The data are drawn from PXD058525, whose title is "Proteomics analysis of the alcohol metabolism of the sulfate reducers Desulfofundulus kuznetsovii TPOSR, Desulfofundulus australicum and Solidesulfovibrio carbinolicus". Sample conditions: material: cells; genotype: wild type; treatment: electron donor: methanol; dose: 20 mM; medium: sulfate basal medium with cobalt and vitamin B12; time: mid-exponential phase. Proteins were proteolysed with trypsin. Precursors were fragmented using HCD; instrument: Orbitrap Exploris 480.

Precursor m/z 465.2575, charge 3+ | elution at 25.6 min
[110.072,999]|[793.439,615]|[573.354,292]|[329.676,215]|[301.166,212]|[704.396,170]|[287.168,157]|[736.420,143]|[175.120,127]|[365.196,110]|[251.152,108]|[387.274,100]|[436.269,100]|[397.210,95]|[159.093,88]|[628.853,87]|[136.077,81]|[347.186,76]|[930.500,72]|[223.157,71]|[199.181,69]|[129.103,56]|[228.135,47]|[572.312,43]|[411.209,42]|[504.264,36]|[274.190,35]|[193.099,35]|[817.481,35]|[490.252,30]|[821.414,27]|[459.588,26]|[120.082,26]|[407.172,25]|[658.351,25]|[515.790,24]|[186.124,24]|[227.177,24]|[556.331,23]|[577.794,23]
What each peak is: 175.120 y1 +R, 274.190 y2 +V, 387.274 y3 +L, 573.354 y4 +W, 736.420 y5 +Y, 793.439 y6 +G, 930.500 y7 +H, 572.312 y9++ +NV, 628.853 y10++ +L, 251.152 b2 +HL, 365.196 b3 +N, 301.166 b5++ +VH, 658.351 b6 +G, 329.676 b6++, 821.414 b7 +Y, 411.209 b7++, 556.331 y4-NH3, 347.186 b3-H2O, 223.157 a2, 228.135 LN internal, 407.172 GYW internal, 110.072 imm. H, 136.077 imm. Y, 159.093 imm. W
Assignment: HLNVHGYWLVR, 99%
Modified residues: none | Molecular formula: C66H96N20O14 | Monoisotopic mass: 1392.7415 Da | Explained intensity: 80% | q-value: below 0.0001 | Protein: Methionine--tRNA ligase (metG, A0A4P6HNU1) | Protein positions: 283-293